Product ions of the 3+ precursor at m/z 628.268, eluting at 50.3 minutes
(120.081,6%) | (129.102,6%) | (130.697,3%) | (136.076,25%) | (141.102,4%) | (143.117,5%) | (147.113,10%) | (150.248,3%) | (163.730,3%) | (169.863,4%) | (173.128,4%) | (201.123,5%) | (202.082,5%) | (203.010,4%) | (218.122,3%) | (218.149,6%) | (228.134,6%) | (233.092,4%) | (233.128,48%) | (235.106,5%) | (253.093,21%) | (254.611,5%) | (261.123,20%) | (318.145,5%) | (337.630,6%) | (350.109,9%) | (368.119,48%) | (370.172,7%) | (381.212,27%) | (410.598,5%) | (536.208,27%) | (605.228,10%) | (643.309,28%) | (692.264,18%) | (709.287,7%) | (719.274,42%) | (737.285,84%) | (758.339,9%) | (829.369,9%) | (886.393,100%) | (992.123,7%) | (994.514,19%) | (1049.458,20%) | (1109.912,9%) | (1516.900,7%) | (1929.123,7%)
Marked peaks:
imm. F: 120.08
y1-H2O+: 129.10
imm. Y: 136.08
y1+: 147.11
y2-NH3+: 201.12
internal SN: 202.08
y2+: 218.15
b4++: 233.09
internal PY-CO: 233.13
internal YA: 235.11
b2+: 253.09
internal PY: 261.12
internal PYG: 318.15
b3-H2O+: 350.11
b3+: 368.12
internal PASN: 370.17
y3+: 381.21
b5+: 536.21
b6-H2O+: 605.23
y5+: 643.31
a7+: 709.29
b7-H2O+: 719.27
b7+: 737.29
y6+: 758.34
y7+: 829.37
y8+: 886.39
y9+: 1049.46
Top candidate: DHDPASNPYGADFDYAK - confident, 99%
Monoisotopic mass: 1881.7806 Da | Explained intensity: 83% | Bond coverage: 13 of 16 | Source protein: Catalase-peroxidase (katG, A0A2K8U2Z3) | Location: 48-64 | Taxon: Candidatus Thiodictyon | Order not shown by the fragments: D1-H2, S6-N7, F13-D14

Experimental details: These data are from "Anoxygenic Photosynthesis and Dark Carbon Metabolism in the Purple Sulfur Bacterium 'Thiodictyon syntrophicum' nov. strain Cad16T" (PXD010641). Sample source (organism): Candidatus Thiodictyon syntrophicum str. Cad16. Conditions of this sample: strain: Cad16T; genome: GCA_002813775.1; material: cells from in situ dialysis bag culture; medium: autotrophic Pfennig's medium II; setting: Lake Cadagno chemocline, in situ. Proteolysis was carried out with trypsin. Data were collected with HCD fragmentation on Q Exactive.